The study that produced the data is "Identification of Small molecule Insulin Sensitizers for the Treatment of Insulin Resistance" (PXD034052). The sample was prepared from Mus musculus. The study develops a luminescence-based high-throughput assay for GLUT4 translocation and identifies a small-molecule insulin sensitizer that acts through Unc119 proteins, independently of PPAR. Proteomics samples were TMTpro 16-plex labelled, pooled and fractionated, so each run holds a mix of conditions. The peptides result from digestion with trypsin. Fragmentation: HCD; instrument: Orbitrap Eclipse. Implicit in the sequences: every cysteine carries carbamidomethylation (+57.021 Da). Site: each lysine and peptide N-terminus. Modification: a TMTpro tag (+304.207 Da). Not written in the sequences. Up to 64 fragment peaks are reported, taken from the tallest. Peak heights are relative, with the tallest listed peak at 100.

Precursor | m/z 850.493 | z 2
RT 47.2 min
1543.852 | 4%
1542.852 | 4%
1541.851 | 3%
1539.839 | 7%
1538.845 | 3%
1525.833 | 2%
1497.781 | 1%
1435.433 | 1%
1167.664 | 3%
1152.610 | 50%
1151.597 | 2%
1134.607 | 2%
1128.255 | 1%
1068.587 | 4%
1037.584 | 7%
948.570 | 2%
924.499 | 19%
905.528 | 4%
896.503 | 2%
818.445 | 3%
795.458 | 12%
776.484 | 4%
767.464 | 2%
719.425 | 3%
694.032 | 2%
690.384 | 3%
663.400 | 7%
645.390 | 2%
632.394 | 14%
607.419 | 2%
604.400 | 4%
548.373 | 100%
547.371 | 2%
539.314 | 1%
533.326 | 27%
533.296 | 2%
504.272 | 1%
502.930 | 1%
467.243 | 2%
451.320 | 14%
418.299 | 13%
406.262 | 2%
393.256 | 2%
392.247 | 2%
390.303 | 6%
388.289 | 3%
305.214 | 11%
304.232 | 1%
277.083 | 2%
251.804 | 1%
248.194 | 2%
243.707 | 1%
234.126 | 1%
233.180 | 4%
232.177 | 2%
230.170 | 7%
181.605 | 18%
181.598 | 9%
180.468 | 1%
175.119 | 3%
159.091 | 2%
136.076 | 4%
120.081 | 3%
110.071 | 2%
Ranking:
#1 LDVYELDPK	0.99
Matched intensity: 72% | Cleavages seen: 8 of 8 | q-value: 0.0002 | Protein match: Acid ceramidase (Asah1, Q9WV54) | Position in protein: 301-309 | Protein's organism: Mus musculus | Termini: one end was not made by the enzyme | Order not fixed by the main ion series: none
Annotated peaks:
immonium Y: 136.076
intact tag: 305.214
a1: 390.303
b1: 418.299
y1: 451.320
b2: 533.326
y2: 548.373
a3: 604.400
b3: 632.394
y3-H2O: 645.390
y3: 663.400
a4: 767.464
y4: 776.484
b4: 795.458
a5: 896.503
y5: 905.528
b5: 924.499
b6: 1037.584
y6: 1068.587
b7-H2O: 1134.607
b7: 1152.610
y7: 1167.664